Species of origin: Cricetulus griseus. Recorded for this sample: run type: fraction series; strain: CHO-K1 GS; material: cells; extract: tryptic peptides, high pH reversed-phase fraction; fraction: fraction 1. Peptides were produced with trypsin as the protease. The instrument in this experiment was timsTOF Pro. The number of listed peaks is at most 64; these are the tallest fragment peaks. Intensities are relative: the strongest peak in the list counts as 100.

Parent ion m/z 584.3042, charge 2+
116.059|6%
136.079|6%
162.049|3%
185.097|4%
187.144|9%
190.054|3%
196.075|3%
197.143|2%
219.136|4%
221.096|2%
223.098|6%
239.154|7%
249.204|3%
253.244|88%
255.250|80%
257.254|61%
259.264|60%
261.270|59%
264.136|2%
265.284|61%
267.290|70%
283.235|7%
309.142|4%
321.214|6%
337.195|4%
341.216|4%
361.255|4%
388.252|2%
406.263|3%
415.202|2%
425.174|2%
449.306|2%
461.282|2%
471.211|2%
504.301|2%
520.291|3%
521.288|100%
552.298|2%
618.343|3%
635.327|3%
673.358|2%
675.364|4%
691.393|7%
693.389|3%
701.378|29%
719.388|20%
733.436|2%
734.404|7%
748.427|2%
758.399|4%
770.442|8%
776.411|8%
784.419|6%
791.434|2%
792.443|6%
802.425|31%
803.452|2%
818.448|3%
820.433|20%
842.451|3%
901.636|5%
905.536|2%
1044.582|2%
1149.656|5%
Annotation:
- 406.263: b1+
- 521.288: b2+
- 618.343: b3+
- 719.388: b4+
- 820.433: b5+
- 701.378: b4-H2O+
- 802.425: b5-H2O+
- 691.393: a4+
- 792.443: a5+
Sequence: [TMTpro]-TDPTTLTD
How sure: 0.95
Modified residues: a TMTpro tag on the N-terminus; Molecular formula: C43[13C]7H83N9[15N]2O20; Error: -4.5 ppm; Matched intensity: 25%; Bonds covered: 5 of 7; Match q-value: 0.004; Order not fixed by the main ion series: L6-D8